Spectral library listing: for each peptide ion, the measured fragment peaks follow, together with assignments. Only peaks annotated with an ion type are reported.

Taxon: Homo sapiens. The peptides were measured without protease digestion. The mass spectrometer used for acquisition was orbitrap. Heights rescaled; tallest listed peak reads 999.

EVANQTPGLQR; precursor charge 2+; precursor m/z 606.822
84.044 / 27 "E-H2O immonium"; 101.071 / 34 "Q immonium"; 102.055 / 29 "a1"; 175.120 / 106 "y1"; 186.088 / 77 "int AN"
201.124 / 341 "a2"; 211.107 / 58 "b2-H2O"; 229.118 / 135 "b2"; 243.108 / 48 "int NQ"; 282.145 / 56 "b3-H2O"
285.672 / 34 "y5(2+)"; 303.178 / 56 "y2"; 314.147 / 31 "int ANQ"; 473.288 / 45 "y4"; 524.248 / 30 "b5-H2O"
553.310 / 44 "y5-NH3"; 570.337 / 999 "y5"; 671.384 / 422 "y6"; 781.432 / 57 "y7-H2O"; 782.423 / 68 "y7-NH3"
799.443 / 213 "y7"; 913.486 / 278 "y8"; 966.522 / 40 "y9-H2O"; 967.496 / 73 "y9-NH3"; 984.524 / 393 "y9"
P(correct): 99%

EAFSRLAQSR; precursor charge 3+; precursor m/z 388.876
84.044 / 70 "E-H2O immonium"; 86.097 / 143 "L/I immonium"; 101.071 / 22 "Q immonium"; 102.056 / 51 "a1"; 112.087 / 32 "R-NH3 immonium"
120.081 / 803 "F immonium"; 158.093 / 26 "y1-NH3"; 173.092 / 76 "a2"; 175.119 / 87 "y1"; 183.077 / 71 "b2-H2O"
191.118 / 55 "int AF-CO"; 201.086 / 24 "b2"; 219.113 / 21 "int AF"; 262.152 / 56 "y2"; 357.208 / 20 "y6-NH3(2+)"
372.201 / 25 "y3-H2O"; 373.184 / 32 "y3-NH3"; 400.725 / 73 "y7-NH3(2+)"; 461.248 / 115 "y4"; 573.279 / 125 "b5-H2O"
574.328 / 62 "y5"; 686.367 / 29 "b6-H2O"; 730.434 / 124 "y6"; 800.437 / 20 "y7-NH3"; 817.465 / 999 "y7"
964.529 / 809 "y8"; 1035.569 / 139 "y9"
P(correct): 99%

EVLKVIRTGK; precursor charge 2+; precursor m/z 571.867
84.081 / 70 "K-NH3 immonium"; 86.097 / 288 "L/I immonium"; 129.103 / 334 "y1-H2O"; 201.124 / 243 "a2"; 229.119 / 174 "b2"
574.366 / 197 "y5"; 673.436 / 469 "y6"; 801.531 / 433 "y7"; 914.614 / 466 "y8"; 996.624 / 84 "b9"
1142.733 / 999 "prec"
P(correct): 99%

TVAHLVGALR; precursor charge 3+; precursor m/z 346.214
72.081 / 450 "V immonium"; 74.061 / 401 "a1"; 86.097 / 382 "L/I immonium"; 110.072 / 311 "H immonium"; 173.129 / 970 "a2"
175.119 / 231 "y1"; 181.109 / 143 "int AH-CO"; 201.124 / 100 "b2"; 209.104 / 684 "int AH"; 223.156 / 73 "int HL-CO"
251.150 / 98 "int HL"; 288.203 / 74 "y2"; 308.173 / 153 "int VAH"; 322.188 / 238 "int AHL"; 409.219 / 80 "b4"
416.260 / 563 "y4"; 515.330 / 781 "y5"; 628.415 / 999 "y6"; 765.475 / 644 "y7"; 836.502 / 280 "y8"
935.583 / 97 "y9"
P(correct): 99%